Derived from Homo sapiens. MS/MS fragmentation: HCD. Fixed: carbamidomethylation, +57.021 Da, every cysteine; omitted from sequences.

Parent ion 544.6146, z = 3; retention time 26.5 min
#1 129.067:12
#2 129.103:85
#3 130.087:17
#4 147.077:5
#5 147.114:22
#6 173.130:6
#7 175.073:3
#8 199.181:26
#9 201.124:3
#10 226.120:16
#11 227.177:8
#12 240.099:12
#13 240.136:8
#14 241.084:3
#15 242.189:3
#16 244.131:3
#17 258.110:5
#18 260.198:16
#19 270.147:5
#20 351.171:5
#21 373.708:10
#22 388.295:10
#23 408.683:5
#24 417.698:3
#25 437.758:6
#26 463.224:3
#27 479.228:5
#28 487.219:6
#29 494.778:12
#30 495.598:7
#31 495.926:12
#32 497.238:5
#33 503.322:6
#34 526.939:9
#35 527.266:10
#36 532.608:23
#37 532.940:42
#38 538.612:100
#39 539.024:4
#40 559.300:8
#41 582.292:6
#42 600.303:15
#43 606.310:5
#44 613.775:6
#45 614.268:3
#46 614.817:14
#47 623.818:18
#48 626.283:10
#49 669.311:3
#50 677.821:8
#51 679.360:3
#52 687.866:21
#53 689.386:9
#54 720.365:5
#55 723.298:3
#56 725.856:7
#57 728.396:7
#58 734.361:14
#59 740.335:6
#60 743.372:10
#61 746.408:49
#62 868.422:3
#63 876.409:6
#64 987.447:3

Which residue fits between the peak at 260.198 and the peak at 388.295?
Spacing 128.097 -> lysine (K), residue mass 128.095.

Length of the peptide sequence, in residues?
Number of residues: 14.

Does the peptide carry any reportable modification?
No, nothing to report.

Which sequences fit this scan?
EQKEENKGGEDKLK (0.99)

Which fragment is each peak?
parent-H2O+++: 538.612
y1-H2O+: 129.103
y7+: 746.408
y1+: 147.114
y12++: 687.866
y11++: 623.818
y1-NH3+: 130.087
y2+: 260.198
b13-H2O++: 734.361
y11-H2O++: 614.817
b2-H2O+: 240.099
y9++: 494.778
y7++: 373.708
b5-H2O+: 626.283
b13++: 743.372
y3+: 388.295
y6+: 689.386
y10++: 559.300
b12-H2O++: 677.821
y7-H2O+: 728.396
y4+: 503.322
y8++: 437.758
b11-H2O++: 613.775
b2+: 258.110
b4-H2O+: 497.238
DK internal: 244.131
b2-NH3+: 241.084
b11-NH3++: 614.268
b7-H2O+: 868.422
y2-H2O+: 242.189
y12-NH3++: 679.360
b8-H2O++: 463.224

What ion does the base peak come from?
The annotation at m/z 538.612 is parent-H2O+++, which stands for the whole peptide after loss of water.

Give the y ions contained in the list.
y1, y2, y3, y4, y6, y7, y8, y9, y10, y11 and y12.